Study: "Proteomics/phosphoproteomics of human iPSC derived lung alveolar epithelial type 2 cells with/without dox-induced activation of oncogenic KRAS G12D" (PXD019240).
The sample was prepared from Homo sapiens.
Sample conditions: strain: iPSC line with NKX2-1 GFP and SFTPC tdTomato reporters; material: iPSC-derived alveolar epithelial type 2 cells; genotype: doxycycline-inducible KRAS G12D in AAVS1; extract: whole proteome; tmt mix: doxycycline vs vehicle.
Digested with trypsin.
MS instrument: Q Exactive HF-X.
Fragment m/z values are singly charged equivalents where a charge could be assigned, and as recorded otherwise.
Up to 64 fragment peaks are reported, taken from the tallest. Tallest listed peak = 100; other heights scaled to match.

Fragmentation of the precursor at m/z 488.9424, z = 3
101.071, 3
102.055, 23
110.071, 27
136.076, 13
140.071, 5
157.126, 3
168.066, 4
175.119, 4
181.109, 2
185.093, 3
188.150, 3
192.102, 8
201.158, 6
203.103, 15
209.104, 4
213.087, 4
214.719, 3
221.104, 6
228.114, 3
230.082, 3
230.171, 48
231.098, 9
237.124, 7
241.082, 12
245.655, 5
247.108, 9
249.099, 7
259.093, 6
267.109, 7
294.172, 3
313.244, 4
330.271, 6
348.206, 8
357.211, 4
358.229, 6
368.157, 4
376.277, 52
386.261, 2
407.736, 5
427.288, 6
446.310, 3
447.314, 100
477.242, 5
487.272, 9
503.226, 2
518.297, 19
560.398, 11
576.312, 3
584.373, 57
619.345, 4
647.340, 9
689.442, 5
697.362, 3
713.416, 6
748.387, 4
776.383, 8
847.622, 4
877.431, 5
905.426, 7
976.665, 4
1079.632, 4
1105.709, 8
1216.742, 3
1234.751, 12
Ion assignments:
376.277: y1+
447.314: y2+
560.398: y3+
689.442: y4+
518.297: b2+
647.340: b3+
776.383: b4+
905.426: b5+
330.271: a1+
619.345: a3+
748.387: a4+
877.431: a5+
102.055: imm. E
230.171: tag ion
Matches:
* K(tmt)C(cam)EEEIAK(tmt), probability 0.90
Molecular formula: C57[13C]8H111N13[15N]2O20S
Monoisotopic mass: 1463.8060 Da
Precursor mass error: -0.4 ppm
Intensity explained: 47%
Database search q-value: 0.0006
Source protein: Kinesin-1 heavy chain (KIF5B, P33176)
Species: Homo sapiens
Observed mass: 1463.805 Da